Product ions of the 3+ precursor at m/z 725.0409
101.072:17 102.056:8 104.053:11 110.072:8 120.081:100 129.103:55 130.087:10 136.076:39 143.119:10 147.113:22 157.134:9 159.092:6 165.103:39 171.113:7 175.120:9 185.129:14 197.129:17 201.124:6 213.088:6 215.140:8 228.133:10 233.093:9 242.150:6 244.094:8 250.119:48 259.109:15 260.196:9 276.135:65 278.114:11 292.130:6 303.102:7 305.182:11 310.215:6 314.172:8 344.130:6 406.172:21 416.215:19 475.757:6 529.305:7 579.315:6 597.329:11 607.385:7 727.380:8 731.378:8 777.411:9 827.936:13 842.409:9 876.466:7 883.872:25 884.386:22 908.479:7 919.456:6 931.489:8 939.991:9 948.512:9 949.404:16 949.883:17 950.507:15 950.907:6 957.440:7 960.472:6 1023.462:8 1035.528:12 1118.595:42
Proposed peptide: NYQLTSGYKPAPMDLSFIK
Assignment confidence: 99%
Monoisotopic mass: 2172.0925 Da
Precursor error: +3.8 ppm
Explained intensity: 52%
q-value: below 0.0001
Protein's organism: Homo sapiens
Residues the ladder does not order: N1-Y2, S6-K9, P10-A11, P12-D14, L15-F17
Annotated peaks: [(120.081, "imm. F"), (129.103, "y1-H2O"), (250.119, "a2"), (1118.595, "y10"), (136.076, "imm. Y"), (147.113, "y1"), (406.172, "b3"), (101.072, "imm. Q"), (197.129, "internal-LT-H2O"), (950.507, "y8"), (827.936, "y15++"), (104.053, "imm. M"), (278.114, "b2"), (130.087, "y1-NH3"), (777.411, "y14++"), (948.512, "y17++"), (260.196, "y2"), (939.991, "y17-NH3++"), (215.140, "internal-LT"), (607.385, "y5"), (344.130, "internal-PMD"), (292.130, "internal-YQ"), (475.757, "y8++"), (242.150, "internal-QL"), (201.124, "internal-LS")]

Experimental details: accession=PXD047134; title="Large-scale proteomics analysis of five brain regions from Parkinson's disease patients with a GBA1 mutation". The sample was prepared from Homo sapiens. Conditions of this sample: material: brain tissue; clinical group: idiopathic Parkinson's disease. Enzyme used for proteolysis: trypsin. The mass spectrometer used was Q Exactive HF, with HCD as the fragmentation method.